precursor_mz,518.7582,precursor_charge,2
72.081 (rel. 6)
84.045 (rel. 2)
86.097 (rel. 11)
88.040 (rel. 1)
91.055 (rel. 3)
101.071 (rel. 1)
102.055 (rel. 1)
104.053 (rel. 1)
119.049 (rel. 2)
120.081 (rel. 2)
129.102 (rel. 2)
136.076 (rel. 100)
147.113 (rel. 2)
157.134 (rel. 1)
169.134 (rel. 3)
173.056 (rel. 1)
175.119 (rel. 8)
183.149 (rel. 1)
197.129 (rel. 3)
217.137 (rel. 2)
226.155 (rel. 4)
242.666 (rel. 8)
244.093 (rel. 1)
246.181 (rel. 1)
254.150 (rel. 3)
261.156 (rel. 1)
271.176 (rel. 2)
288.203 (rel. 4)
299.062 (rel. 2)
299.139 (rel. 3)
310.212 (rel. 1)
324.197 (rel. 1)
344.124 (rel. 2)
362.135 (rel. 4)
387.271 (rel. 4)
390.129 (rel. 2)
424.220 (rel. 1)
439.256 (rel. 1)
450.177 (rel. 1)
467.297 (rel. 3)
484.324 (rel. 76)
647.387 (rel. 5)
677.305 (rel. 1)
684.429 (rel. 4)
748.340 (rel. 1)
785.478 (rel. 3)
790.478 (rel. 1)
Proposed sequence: (pyro)-QDYYPVLR (confidence 99%)
Modifications: cyclisation to pyroglutamate on the N-terminus
Explained intensity: 83%
Bonds covered: 5 of 7
Source protein: Slr2070 protein (slr2070, P73370)
Organism: Synechocystis sp.
Precursor neutral mass: 1035.502 Da
Stretches of unproven order: Q1-Y3
Explained peaks:
Imm-Y: 136.076
y4: 484.324
Imm-L/I: 86.097
y1: 175.119
y4++: 242.666
Imm-V: 72.081
y5: 647.387
y2: 288.203
a3: 362.135
y3: 387.271
y4-NH3: 467.297
internal PV: 197.129
internal PV-CO: 169.134
b3: 390.129
y2-NH3: 271.176
a1: 84.045
y5++: 324.197
internal PVL: 310.212
Imm-D: 88.040
Imm-Q: 101.071

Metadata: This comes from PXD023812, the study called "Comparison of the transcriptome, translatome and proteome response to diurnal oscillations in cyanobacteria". The sample was prepared from Synechocystis sp. PCC 6803 substr. GT-I. Conditions of this sample: strain: PCC 6803 substrain GT-I; material: cells; medium: BG-11; setting: turbidostat photobioreactor, artificial day-night light regime, 7% CO2. Proteins were digested with trypsin. Instrument: Q Exactive HF; fragmentation: HCD.